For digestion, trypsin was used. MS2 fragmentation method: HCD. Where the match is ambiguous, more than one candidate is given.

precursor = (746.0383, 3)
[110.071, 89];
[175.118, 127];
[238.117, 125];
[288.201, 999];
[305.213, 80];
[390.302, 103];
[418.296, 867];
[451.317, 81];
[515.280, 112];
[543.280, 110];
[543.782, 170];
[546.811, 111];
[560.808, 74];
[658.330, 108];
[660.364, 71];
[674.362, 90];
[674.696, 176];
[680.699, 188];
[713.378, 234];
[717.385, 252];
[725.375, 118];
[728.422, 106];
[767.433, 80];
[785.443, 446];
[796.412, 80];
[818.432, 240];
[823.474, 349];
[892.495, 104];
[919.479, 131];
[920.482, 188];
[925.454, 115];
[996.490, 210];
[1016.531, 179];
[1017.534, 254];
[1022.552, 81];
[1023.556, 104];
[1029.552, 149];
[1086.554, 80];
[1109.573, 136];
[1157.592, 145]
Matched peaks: 175.118 is y1 +R | 823.474 is y8 | 725.375 is b4 | 796.412 is b5 +A | 925.454 is b6 +E | 996.490 is b7 +A | 1109.573 is b8 +I | 892.495 is y9-H3PO4 | 1029.552 is y10-H3PO4 | 515.280 is y10-H3PO4^2+ | 658.330 is b10-H3PO4^2+ | 713.378 is parent-H3PO4^3+ | 110.071 is imm(H) | 305.213 is whole tag
ID: (tmtpro)-TDGFAEAIHS(ph)PQVAGVPR [highly likely]
Mods: a TMTpro tag on the N-terminus and phosphorylation on S10; Molecular formula: C89[13C]7H152N25[15N]2O32P; Calculated mass: 2235.1010 Da; Precursor mass error: -3.5 ppm; Cleavages seen: 7 of 17; Measured neutral mass: 2235.093 Da; Order not fixed by the main ion series: T1-F4, H9-S10, P11-P17